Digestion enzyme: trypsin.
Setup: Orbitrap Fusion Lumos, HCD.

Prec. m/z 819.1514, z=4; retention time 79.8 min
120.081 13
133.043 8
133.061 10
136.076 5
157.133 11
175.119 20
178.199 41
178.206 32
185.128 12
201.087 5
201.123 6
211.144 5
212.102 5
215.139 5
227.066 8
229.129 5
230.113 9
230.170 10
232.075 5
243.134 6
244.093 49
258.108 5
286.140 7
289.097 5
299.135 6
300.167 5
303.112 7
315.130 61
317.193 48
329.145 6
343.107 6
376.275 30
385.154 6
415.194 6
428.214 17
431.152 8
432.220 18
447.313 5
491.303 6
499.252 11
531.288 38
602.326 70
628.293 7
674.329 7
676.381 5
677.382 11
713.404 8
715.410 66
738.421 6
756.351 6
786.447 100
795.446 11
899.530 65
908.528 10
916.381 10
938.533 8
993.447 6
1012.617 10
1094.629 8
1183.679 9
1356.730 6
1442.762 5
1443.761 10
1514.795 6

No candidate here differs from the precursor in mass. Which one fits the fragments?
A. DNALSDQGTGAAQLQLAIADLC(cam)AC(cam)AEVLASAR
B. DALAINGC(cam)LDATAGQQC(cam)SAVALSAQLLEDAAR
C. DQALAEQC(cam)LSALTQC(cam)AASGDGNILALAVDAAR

Candidate C. How many b and y ions match? 1 for A, 5 for B and 18 for C.

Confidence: very high
Peak annotations:
- 133.043: imm C(cam)
- 157.133: int AL-CO
- 175.119: y(1)
- 185.128: int AL
- 201.087: int AE
- 201.123: int LS
- 212.102: int TQ-H2O
- 215.139: int LT
- 227.066: b(2)-NH3
- 229.129: y(2)-NH3
- 230.113: int TQ
- 232.075: int C(cam)A
- 244.093: b(2)
- 258.108: int EQ
- 286.140: int AVD
- 289.097: int QC(cam)
- 300.167: y(3)-NH3
- 303.112: int C(cam)AA
- 315.130: b(3)
- 317.193: y(3)
- 329.145: int AEQ
- 415.194: y(4)-NH3
- 428.214: b(4)
- 432.220: y(4)
- 499.252: b(5)
- 531.288: y(5)
- 602.326: y(6)
- 628.293: b(6)
- 715.410: y(7)
- 756.351: b(7)
- 786.447: y(8)
- 899.530: y(9)
- 916.381: b(8)
- 1012.617: y(10)
- 1183.679: y(12)
- 1442.762: y(15)